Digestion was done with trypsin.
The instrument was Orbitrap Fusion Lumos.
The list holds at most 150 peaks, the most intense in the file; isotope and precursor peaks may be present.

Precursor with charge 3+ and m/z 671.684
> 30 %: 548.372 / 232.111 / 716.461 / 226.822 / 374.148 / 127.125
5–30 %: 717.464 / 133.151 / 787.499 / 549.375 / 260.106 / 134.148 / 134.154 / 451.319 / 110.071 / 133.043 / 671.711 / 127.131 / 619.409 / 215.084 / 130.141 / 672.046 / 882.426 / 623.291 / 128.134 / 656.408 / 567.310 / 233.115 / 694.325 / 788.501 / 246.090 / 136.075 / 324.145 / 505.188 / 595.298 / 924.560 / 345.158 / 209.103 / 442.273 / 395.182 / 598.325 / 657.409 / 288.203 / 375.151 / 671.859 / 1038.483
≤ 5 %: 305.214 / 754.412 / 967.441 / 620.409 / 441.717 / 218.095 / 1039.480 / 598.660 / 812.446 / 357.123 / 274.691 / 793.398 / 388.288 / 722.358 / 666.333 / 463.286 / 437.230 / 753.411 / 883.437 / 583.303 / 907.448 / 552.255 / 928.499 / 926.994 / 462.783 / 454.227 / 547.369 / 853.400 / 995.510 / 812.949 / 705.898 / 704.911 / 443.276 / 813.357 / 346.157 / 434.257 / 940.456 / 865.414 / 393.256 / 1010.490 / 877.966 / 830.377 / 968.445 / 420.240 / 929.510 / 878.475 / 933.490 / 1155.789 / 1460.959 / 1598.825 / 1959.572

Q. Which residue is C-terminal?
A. K, that is, lysine.

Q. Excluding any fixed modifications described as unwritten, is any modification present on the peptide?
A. Yes, modified as follows: carbamidomethylation on C1 and a TMTpro tag on K15.

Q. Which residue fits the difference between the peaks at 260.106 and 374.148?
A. The gap equals 114.042 and corresponds to asparagine (N), which has a residue mass of 114.043.

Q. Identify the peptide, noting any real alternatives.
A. C(+57.02)VNMVADLWHAPAPK(+304.21)
Confidence: 99%
Lower-ranked matches: none

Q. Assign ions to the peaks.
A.
110.071	imm. H
127.125	tag reporter
127.131	tag reporter
128.134	tag reporter
130.141	tag reporter
133.043	imm. C(cam)
133.151	tag reporter
134.148	tag reporter
134.154	tag reporter
209.103	int. HA
218.095	int. NM-CO
232.111	a2
233.115	a2 isotope
246.090	int. NM
260.106	b2
274.691	y2²⁺
305.214	tag ion
324.145	int. WH
345.158	int. VNM
346.157	a3
357.123	b3-NH3
374.148	b3
375.151	b3 isotope
395.182	int. WHA
437.230	int. LWH
451.319	y1
462.783	y6²⁺
463.286	y6²⁺ isotope
505.188	b4
548.372	y2
549.375	y2 isotope
552.255	int. DLWH
619.409	y3
620.409	y3 isotope
716.461	y4
717.464	y4 isotope
787.499	y5
788.501	y5 isotope
924.560	y6